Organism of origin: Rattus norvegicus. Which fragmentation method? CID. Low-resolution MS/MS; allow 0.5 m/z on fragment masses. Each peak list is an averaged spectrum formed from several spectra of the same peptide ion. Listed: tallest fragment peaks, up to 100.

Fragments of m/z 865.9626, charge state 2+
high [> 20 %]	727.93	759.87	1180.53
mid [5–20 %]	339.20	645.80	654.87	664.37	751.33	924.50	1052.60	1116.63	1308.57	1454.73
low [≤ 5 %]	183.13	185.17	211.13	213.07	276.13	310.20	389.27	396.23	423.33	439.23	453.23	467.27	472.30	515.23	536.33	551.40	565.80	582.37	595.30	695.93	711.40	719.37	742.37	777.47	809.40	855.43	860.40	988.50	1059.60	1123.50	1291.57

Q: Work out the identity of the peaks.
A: y2 (276.13) | y3 (389.27) | y4 (536.33) | y5 (664.37) | y6 (777.47) | y7 (924.50) | y8 (1052.60) | y9 (1123.50) | y10 (1180.53) | y11 (1308.57) | y11(2+) (654.87) | y12(2+) (711.40) | y13(2+) (759.87) | y14(2+) (809.40) | b2 (213.07) | b3 (310.20) | b4 (423.33) | b5 (551.40) | y11-NH3 (1291.57) | y11-H2O(2+) (645.80) | a2 (185.17) | y13-H2O(2+) or y13-NH3(2+) (751.33)

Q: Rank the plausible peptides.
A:
1. IVPLQGAQM(ox)LQM(ox)LEK	very strong, 99%

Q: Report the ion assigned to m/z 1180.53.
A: m/z 1180.53 represents y10, namely the last 10 residues (GAQMLQMLEK), charge 1+.

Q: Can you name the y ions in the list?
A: y2, y3, y4, y5, y6, y7, y8, y9, y10, y11, y12, y13 and y14.

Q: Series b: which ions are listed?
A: b2, b3, b4 and b5.